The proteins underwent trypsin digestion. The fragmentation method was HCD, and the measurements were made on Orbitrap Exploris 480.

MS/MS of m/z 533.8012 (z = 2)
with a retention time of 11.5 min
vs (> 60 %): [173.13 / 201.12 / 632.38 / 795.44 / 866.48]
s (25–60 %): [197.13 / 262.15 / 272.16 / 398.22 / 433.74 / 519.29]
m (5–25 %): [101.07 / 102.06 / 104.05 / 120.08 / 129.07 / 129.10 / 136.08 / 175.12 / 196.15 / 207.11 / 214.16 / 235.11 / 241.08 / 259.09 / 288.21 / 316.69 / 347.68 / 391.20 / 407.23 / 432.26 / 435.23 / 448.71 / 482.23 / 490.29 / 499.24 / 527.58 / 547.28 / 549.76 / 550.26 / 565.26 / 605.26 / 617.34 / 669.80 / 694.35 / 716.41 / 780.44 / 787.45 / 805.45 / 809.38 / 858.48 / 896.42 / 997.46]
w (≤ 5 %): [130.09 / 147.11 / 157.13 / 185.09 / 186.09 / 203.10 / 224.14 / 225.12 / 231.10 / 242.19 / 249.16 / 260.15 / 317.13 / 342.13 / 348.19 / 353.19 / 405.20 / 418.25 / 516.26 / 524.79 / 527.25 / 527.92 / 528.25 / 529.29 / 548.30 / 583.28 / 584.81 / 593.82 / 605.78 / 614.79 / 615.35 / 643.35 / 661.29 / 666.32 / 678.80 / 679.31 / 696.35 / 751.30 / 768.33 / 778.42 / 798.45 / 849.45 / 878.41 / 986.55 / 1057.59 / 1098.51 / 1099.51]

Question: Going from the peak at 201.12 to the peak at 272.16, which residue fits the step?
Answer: The spacing comes out at 71.04. That corresponds to alanine (A), residue mass 71.04.

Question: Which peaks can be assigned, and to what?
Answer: 175.12 is y1 +R | 262.15 is y2 +S | 391.20 is y3 +E | 519.29 is y4 +K | 260.15 is y4²⁺ | 632.38 is y5 +L | 316.69 is y5²⁺ | 795.44 is y6 +Y | 398.22 is y6²⁺ | 866.48 is y7 +A | 433.74 is y7²⁺ | 490.29 is y8²⁺ +L | 201.12 is b2 +SL | 272.16 is b3 +A | 435.23 is b4 +Y | 805.45 is b7 +LKE | 615.35 is y5-NH3 | 778.42 is y6-NH3 | 849.45 is y7-NH3 | 787.45 is b7-H2O | 173.13 is a2 | 407.23 is a4 | 524.79 is parent-H2O²⁺ | 207.11 is internal AY-CO | 235.11 is internal AY | 242.19 is internal LK | 102.06 is E immonium | 136.08 is Y immonium

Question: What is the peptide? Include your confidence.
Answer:
1. SLAYLKESR: very high, 99%
Another precursor seems to contribute: QIEETTSDFDREK, 3+, precursor 533.25. Ions: 147.11 is y1 | 432.26 is y3 | 547.28 is y4 | 694.35 is y5 | 809.38 is y6 | 896.42 is y7 | 997.46 is y8 | 1098.51 is y9